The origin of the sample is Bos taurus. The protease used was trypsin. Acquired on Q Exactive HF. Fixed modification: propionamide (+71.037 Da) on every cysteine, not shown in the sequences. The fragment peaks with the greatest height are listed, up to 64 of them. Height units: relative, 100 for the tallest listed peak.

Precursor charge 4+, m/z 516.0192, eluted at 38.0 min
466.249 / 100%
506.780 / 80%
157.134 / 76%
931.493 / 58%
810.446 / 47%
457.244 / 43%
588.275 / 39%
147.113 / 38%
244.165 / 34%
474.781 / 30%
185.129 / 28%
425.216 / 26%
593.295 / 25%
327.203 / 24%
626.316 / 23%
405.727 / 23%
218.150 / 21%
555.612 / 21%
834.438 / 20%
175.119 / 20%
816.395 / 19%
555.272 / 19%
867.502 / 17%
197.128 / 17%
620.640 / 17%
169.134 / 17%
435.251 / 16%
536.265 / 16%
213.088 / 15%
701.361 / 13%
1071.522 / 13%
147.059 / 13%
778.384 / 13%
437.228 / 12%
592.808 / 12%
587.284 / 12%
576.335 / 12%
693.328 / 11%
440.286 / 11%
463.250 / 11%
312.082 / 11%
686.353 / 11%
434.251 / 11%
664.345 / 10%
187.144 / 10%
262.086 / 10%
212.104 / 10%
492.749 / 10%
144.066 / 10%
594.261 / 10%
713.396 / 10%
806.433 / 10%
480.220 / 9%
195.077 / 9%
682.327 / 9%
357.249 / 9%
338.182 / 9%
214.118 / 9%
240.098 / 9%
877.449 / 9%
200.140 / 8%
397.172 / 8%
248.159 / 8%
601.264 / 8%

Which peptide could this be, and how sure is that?
ALVNHENVISCPHLGASTK, near certain, 99%

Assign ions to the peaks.
y1 (147.11), a2 (157.13), b2 (185.13), y2 (248.16), int. LVN (327.20), y8^2 (405.73), y5 (463.25), int. VNHE (480.22), y9^2 (492.75), y10^2 (536.27), y15^3 (555.27), y6 (576.34), y11^2 (592.81), y16^3 (593.30), b11^2 (626.32), b6 (664.35), y7 (713.40), b7 (778.38), y8 (810.45), b8 (877.45), y10 (1071.52)

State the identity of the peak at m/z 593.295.
The peak at m/z 593.295 is the ion y16^3, which here means the last 16 residues (NHENVISCPHLGASTK), charge 3+.